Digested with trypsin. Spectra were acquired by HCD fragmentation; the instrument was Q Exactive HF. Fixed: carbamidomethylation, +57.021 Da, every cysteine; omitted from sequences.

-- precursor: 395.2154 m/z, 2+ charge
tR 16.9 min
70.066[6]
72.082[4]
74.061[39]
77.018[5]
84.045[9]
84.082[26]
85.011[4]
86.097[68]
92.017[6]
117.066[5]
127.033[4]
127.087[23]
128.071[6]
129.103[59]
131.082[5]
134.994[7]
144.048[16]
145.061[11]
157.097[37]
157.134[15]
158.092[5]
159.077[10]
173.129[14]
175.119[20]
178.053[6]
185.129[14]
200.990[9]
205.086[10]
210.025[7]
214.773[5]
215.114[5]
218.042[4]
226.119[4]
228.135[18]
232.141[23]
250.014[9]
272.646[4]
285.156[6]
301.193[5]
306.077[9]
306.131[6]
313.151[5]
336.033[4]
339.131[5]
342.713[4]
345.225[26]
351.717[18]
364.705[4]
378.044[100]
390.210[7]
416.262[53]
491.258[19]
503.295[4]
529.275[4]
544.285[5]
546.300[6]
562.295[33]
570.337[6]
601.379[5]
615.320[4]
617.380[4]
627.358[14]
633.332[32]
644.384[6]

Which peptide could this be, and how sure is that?
* (carb)-LAATQSR - 0.85
* another sequence or form - 0.15

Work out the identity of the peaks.
74.061 is imm(T), 84.045 is imm(Q-NH3), 86.097 is imm(L/I), 129.103 is a(1), 157.097 is b(1), 158.092 is y(1)-NH3, 175.119 is y(1), 228.135 is b(2), 272.646 is y(5)-H2O++, 390.210 is y(3), 491.258 is y(4), 544.285 is y(5)-H2O, 562.295 is y(5), 633.332 is y(6)

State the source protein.
DHHA1 domain-containing protein (NITINOP_0484, A0A0S4KSX4), residues 282 to 288.